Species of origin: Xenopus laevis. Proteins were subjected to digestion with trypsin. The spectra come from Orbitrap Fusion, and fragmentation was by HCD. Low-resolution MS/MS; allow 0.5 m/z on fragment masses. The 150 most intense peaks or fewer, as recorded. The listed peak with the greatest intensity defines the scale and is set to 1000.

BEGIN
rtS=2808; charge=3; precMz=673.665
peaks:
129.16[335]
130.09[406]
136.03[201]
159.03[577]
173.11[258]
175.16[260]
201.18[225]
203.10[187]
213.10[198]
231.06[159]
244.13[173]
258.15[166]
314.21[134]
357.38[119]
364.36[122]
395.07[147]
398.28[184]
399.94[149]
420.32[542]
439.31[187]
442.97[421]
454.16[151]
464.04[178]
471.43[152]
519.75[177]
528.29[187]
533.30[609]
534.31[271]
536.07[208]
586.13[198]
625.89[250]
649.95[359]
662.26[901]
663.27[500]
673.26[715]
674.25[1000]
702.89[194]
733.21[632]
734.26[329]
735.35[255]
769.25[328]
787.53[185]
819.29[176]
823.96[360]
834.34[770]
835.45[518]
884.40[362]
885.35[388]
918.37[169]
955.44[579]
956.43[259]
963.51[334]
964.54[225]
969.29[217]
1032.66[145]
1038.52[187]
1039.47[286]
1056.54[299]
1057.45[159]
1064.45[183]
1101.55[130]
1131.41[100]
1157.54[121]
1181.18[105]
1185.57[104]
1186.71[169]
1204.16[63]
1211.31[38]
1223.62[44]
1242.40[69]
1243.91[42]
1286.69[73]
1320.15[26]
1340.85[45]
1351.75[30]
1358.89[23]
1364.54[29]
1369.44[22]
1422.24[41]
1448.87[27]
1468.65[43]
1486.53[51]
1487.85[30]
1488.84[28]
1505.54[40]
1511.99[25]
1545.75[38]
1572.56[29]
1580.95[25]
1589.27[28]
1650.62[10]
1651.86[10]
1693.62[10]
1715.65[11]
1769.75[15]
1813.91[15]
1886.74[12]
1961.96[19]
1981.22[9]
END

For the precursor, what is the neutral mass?
2017.973 Da. Working: subtract the proton mass 1.00728 from the m/z, then multiply by 3.

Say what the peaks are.
175.16 = y1, 420.32 = y3, 533.30 = y4, 662.26 = y5, 733.21 = y6, 834.34 = y7, 963.51 = y8, 1064.45 = y9, 625.89 = y11 2+, 398.28 = b3, 769.25 = b6, 884.40 = b7, 442.97 = b7 2+, 955.44 = b8, 1056.54 = b9, 1185.57 = b10, 1286.69 = b11, 1486.53 = b13, 1038.52 = b9-H2O, 519.75 = b9-H2O 2+, 1468.65 = b13-H2O, 534.31 = y4 M+1, 663.27 = y5 M+1, 734.26 = y6 M+1, 835.45 = y7 M+1, 956.43 = b8 M+1, 964.54 = y8 M+1, 1057.45 = b9 M+1

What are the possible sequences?
LQRELEDATETAEIMNR
Assignment confidence: confident, 99%

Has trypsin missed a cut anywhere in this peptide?
Yes, 1: after R3.

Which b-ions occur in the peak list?
b3, b6, b7, b8, b9, b10, b11 and b13.